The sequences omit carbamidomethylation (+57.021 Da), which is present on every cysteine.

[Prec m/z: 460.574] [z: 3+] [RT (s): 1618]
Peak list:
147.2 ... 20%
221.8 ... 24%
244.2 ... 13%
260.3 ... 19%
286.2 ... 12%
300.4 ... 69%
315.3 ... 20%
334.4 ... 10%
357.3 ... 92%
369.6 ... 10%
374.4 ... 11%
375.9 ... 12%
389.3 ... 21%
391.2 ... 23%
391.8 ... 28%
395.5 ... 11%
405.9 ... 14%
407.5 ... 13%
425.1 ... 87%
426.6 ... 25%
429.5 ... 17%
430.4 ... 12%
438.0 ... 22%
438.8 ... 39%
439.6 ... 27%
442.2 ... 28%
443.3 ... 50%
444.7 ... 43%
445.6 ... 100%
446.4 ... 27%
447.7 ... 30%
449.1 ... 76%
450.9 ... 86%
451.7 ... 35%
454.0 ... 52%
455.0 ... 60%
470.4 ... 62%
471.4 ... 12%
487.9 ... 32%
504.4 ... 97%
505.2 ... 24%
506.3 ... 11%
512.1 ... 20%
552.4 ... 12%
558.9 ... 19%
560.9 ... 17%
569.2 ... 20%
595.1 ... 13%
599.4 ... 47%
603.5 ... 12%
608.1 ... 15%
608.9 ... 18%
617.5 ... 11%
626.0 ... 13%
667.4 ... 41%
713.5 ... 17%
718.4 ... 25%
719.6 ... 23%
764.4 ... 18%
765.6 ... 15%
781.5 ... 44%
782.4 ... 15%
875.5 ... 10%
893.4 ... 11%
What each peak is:
mz,ion
147.2,y1
260.3,y2
389.3,y3
504.4,y4
667.4,y5
334.4,y5++
781.5,y6
569.2,y9++
244.2,b2
470.4,b4
599.4,b5
300.4,b5++
713.5,b6
438.8,b7++
560.9,b9++
764.4,y6-NH3
357.3,b3 or b6++
617.5,b10++ or y10-H2O++
471.4,b4 iso1
505.2,y4 iso1
782.4,y6 iso1
Ranked matches:
#1 KDLLENYDEIK [secure, 99%]
Modifications: none | Explained intensity: 37% | Cleavages seen: 8 of 10 | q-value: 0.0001 | Protein match: Lysine--tRNA ligase (lysS, A0AAC9QSX8) | Species: Eubacterium limosum | Precursor neutral mass: 1378.700 Da

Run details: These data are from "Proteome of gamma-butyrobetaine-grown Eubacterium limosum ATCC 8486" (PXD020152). Source species: Eubacterium limosum. Recorded for this sample: strain: ATCC 8486; genome: CP019962.1; material: cells; treatment: gamma-butyrobetaine as growth substrate; dose: 50 mM; medium: defined anaerobic low salt medium. Proteins were subjected to digestion with trypsin. Analysis was carried out on Orbitrap Fusion. Fragment tolerance: 0.5 m/z.